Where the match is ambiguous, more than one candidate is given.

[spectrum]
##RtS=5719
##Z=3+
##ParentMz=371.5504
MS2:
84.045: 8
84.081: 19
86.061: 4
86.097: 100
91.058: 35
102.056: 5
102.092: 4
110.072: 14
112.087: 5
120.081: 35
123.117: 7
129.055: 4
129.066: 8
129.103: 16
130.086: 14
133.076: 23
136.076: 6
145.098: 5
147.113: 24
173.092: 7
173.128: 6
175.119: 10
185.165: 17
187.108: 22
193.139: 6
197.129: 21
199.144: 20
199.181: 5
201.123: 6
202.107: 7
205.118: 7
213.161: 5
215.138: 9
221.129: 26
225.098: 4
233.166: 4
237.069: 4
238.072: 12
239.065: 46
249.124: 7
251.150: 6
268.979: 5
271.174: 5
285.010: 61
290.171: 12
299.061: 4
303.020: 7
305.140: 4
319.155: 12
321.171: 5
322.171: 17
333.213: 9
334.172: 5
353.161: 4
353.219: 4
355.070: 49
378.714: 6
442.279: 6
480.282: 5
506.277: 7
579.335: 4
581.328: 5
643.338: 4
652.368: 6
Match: LVTFATFK(cm)K - more likely than not
Neutral mass: 1111.629 Da
Interpreted peaks: Imm-K-NH3 = 84.08; Imm-L/I = 86.10; Imm-F = 120.08; y1-H2O = 129.10; y1-NH3 = 130.09; y1 = 147.11; a2 = 185.17; b2 = 213.16; y2 = 333.21; y3 = 480.28; y4 = 581.33; y5 = 652.37

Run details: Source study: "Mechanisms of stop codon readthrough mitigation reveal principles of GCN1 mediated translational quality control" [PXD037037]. The study's record names Caenorhabditis elegans and Homo sapiens. Protein cleavage by trypsin. The instrument in this experiment was Q Exactive HF; ions were fragmented by HCD.